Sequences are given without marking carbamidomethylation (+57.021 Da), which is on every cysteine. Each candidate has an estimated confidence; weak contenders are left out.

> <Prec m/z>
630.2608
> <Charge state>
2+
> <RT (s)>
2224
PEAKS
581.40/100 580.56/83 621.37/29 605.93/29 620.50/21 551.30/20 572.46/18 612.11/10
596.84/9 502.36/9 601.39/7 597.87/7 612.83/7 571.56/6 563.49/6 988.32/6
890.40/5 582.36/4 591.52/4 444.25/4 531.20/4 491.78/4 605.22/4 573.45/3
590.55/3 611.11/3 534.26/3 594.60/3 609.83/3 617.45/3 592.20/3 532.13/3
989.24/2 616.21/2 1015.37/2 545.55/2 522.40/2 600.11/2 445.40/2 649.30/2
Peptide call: ASLGS(ph)DDSTQAK [fairly confident, 95%]
Elemental formula: C46H79N14O25P
Precursor mass error: -0.6 ppm
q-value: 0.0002
Taxon: Mus musculus
Stretches of unproven order: A1-S2, G4-D6, S8-K12
Ions assigned:
| m/z | ion |
|---|---|
| 581.40 | precursor-H3PO4++ |
| 621.37 | precursor-H2O++ |
| 551.30 | y10++ |
| 502.36 | y10-H3PO4++ |
| 988.32 | y9 |
| 890.40 | y9-H3PO4 |
| 611.11 | b6 |
| 534.26 | y5 |
| 989.24 | y9 isotope |
| 1015.37 | b11-H3PO4 |
| 649.30 | y6 |

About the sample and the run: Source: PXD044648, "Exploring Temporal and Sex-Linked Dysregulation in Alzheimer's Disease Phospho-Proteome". Organism: Mus musculus. Hippocampus lysed in 2% SDS with protease/phosphatase inhibitors, FASP digestion with LysC/trypsin, C18 desalting, TiO2 phosphopeptide enrichment; 300 ng injected, randomized; NanoAcquity UPLC with Orbitrap Elite LC-MS/MS. Experimental condition: material: hippocampus; time: 9 months of age; extract: TiO2-enriched phosphopeptides. The sample was digested using trypsin. Spectra from LTQ Orbitrap Elite, fragmentation method CID. The fragment scans are low resolution (about ±0.5 m/z).